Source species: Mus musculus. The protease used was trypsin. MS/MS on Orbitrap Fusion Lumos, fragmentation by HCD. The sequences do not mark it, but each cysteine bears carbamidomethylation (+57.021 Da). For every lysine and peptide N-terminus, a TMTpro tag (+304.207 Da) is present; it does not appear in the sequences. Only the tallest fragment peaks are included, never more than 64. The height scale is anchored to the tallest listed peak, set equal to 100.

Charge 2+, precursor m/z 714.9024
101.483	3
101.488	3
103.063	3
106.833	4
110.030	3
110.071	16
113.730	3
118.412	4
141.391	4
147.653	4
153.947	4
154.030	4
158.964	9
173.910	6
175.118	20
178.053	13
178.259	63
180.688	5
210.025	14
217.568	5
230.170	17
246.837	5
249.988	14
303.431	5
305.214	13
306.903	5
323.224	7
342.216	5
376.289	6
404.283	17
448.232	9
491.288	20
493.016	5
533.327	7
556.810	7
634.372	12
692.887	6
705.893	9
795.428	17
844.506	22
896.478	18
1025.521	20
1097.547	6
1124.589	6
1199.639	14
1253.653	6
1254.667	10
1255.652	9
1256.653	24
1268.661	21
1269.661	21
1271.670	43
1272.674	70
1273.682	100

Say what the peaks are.
175.118 -> y1+, 448.232 -> y4+, 795.428 -> y7+, 896.478 -> y8+, 1025.521 -> y9+, 404.283 -> b1+, 533.327 -> b2+, 634.372 -> b3+, 844.506 -> b5+, 491.288 -> b6++, 556.810 -> b7++, 1254.667 -> b9+, 376.289 -> a1+, 705.893 -> prec-H2O++, 110.071 -> imm H, 305.214 -> intact tag

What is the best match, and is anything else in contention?
VETPLHMAAR
Conf.: confident, 99%